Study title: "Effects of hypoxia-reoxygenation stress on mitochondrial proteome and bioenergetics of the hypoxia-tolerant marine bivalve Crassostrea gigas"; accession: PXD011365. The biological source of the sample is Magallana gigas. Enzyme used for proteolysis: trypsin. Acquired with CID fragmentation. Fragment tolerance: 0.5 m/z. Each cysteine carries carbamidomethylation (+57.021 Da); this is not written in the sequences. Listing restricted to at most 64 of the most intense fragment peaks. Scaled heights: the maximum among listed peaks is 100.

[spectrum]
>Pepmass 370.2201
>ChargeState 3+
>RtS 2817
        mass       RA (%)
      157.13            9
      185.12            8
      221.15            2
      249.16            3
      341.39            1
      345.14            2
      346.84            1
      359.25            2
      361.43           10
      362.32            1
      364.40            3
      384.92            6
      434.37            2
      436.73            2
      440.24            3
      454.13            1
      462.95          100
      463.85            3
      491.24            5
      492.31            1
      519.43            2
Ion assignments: 384.92 = y7²⁺, 462.95 = y9²⁺, 185.12 = b2, 157.13 = a2, 364.40 = parent-H2O³⁺
Possible peptides:
1) ALGVLNGHLSK (99%)
Formula: C49H85N15O14
Error: -1.4 ppm
Share of listed intensity explained: 76%
Cleavages seen: 2 of 10
Measured neutral mass: 1107.638 Da